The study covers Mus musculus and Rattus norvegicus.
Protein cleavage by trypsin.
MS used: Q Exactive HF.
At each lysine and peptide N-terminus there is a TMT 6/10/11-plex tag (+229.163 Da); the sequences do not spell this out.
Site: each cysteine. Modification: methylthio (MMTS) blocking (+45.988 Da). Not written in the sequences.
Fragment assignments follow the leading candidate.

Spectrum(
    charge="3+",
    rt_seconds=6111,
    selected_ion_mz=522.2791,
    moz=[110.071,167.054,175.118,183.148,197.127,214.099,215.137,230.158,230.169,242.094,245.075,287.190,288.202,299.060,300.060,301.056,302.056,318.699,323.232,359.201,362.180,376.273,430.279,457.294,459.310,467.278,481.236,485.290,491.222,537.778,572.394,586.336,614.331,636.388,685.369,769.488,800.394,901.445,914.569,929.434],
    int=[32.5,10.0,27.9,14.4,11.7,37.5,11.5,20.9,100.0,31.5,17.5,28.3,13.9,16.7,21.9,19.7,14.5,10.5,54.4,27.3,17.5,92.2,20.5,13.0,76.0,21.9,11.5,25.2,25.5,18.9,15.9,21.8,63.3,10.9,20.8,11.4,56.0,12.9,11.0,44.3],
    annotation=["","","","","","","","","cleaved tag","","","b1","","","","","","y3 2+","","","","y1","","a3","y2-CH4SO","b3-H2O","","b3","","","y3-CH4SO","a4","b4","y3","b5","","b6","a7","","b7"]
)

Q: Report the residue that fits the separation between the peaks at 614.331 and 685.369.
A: The residue mass of alanine (A) is 71.037, which matches the gap of 71.038.

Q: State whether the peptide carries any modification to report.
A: Yes. Mods: oxidation on M9.

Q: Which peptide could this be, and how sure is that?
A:
* GPTEADELM[+15.9949]K: 0.99

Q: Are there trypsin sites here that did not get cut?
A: No missed sites.

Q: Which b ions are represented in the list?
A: b1, b3, b4, b5, b6 and b7.

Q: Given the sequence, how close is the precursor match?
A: The calculated m/z equals 522.2813; accordingly, the error equals -4.2 ppm.